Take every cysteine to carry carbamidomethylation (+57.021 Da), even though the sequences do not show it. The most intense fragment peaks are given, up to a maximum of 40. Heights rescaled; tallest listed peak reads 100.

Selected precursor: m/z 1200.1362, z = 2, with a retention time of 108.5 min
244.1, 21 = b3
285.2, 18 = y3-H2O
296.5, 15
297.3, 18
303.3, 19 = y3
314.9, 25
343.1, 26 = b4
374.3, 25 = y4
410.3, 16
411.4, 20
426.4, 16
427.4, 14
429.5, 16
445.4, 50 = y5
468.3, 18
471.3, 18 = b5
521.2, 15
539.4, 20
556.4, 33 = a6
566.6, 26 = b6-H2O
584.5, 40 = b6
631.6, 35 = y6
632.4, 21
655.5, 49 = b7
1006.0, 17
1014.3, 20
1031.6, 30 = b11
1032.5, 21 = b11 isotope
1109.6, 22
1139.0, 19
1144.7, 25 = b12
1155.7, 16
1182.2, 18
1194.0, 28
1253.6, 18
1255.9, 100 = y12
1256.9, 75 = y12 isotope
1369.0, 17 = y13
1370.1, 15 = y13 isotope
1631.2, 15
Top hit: ADGVQLADGGFIPSELVVWAAGVK (90%)
PTMs: none; Mass error: +1.9 ppm; Matched intensity: 62%; Bond coverage: 11 of 23; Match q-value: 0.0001; Stretches of unproven order: A1-G3, D8-F11, P13-V18, G22-K24

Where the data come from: In terms of species, the sample is from Methylorubrum extorquens PA1. Protein digestion was performed with trypsin. Spectra from Orbitrap Fusion, fragmentation method HCD. Low-resolution MS/MS; allow 0.5 m/z on fragment masses.